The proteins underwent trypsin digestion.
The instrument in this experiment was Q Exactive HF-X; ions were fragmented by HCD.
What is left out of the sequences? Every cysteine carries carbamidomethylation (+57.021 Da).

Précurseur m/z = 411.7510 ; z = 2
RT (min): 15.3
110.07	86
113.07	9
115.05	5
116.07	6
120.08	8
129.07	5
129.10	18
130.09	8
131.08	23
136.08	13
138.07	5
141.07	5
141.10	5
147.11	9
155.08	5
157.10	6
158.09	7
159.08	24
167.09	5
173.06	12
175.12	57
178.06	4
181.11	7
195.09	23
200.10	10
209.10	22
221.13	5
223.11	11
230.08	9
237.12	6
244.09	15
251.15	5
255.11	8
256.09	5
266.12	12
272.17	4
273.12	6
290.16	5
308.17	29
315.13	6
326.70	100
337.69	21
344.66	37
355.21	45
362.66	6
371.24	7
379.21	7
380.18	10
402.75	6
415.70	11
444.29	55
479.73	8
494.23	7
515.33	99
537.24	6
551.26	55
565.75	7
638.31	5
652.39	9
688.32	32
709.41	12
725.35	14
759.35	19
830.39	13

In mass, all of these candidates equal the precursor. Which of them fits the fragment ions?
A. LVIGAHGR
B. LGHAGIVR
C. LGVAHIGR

B

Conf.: firm, 99%
Matched peaks:
  326.70 y6++
  515.33 y5+
  110.07 immonium H
  175.12 y1+
  444.29 y4+
  355.21 y7++
  308.17 b3+
  195.09 int GH
  209.10 int HA
  709.41 y7+
  266.12 int GHA
  652.39 y6+
  379.21 b4+
  181.11 int HA-CO
  158.09 y1-NH3+
  402.75 precursor-H2O++
  129.07 int AG
  290.16 b3-H2O+
  167.09 int GH-CO